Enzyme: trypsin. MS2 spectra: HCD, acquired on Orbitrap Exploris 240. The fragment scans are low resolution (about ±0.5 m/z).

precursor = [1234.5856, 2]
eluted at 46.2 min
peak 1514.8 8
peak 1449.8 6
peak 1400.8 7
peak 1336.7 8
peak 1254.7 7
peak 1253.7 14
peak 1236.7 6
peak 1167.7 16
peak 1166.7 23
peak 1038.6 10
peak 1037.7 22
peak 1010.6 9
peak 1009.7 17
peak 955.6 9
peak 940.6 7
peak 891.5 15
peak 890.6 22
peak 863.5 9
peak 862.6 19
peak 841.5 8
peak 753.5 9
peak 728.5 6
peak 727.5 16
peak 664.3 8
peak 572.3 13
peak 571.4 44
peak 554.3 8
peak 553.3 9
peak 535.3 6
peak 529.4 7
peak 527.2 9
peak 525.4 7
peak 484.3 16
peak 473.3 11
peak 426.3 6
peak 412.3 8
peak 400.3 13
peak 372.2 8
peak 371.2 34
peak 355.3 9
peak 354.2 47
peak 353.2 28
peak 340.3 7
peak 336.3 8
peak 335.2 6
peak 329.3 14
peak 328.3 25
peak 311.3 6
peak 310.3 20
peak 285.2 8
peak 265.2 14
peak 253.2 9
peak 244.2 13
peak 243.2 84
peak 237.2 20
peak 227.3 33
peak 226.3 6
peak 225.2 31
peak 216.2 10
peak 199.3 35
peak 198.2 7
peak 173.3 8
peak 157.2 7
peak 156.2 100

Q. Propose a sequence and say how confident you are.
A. LITYFDHFESM(+15.99)LNNGVSIQSH
Estimated confidence: 99%
Alternatives: none found

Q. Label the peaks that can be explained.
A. 156.2 is y1, 199.3 is a2, 225.2 is y2-H2O, 227.3 is b2, 243.2 is y2, 310.3 is b3-H2O, 328.3 is b3, 353.2 is y3-H2O, 354.2 is y3-NH3, 355.3 is y3-NH3 iso1, 371.2 is y3, 372.2 is y3 iso1, 473.3 is b4-H2O, 484.3 is y4, 553.3 is y5-H2O, 571.4 is y5, 572.3 is y5 iso1, 727.5 is y7, 728.5 is y7 iso1, 753.5 is b6, 841.5 is y8, 862.6 is a7, 890.6 is b7, 891.5 is b7 iso1, 955.6 is y9, 1009.7 is a8, 1037.7 is b8, 1038.6 is b8 iso1, 1166.7 is b9, 1167.7 is b9 iso1, 1236.7 is b10-NH3, 1253.7 is b10, 1254.7 is b10 iso1, 1400.8 is b11

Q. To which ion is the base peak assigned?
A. m/z 156.2 is labelled y1, which refers to the last residue (H), charge 1+.